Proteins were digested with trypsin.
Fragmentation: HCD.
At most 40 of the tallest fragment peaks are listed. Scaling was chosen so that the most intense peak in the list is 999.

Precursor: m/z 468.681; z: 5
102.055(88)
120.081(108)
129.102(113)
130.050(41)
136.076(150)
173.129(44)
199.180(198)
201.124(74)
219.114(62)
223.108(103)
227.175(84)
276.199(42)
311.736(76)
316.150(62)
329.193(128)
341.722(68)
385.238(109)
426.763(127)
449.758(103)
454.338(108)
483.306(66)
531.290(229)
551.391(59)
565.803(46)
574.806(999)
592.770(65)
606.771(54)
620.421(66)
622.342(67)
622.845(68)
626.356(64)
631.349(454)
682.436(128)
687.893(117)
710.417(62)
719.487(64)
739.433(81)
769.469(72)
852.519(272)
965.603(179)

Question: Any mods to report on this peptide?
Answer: No modifications to list.

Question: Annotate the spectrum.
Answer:
m/z 102.055: E immonium
m/z 136.076: Y immonium
m/z 173.129: internal-LS-CO
m/z 199.180: a2
m/z 201.124: internal-LS
m/z 227.175: b2
m/z 276.199: b5++
m/z 316.150: internal-SDL
m/z 329.193: y3
m/z 341.722: y6++
m/z 385.238: y7++
m/z 426.763: b8++
m/z 449.758: y8++
m/z 454.338: b4
m/z 483.306: b9++
m/z 531.290: y9++
m/z 551.391: b5
m/z 565.803: y10-H2O++
m/z 574.806: y10++
m/z 622.342: y11-H2O++
m/z 622.845: y11-H2O++ isotope
m/z 631.349: y11++
m/z 682.436: y6
m/z 687.893: y12++
m/z 719.487: b7-H2O
m/z 769.469: y7
m/z 852.519: b8
m/z 965.603: b9

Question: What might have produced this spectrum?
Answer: LLKVPVSDLLLSYESPKKPGR
Certainty: near certain
Not ruled out: -

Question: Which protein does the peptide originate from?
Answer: Tubulin-specific chaperone E (TBCE, Q15813), residues 481 to 501.

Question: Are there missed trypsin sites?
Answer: 2; cleavage was missed after K3 and K17.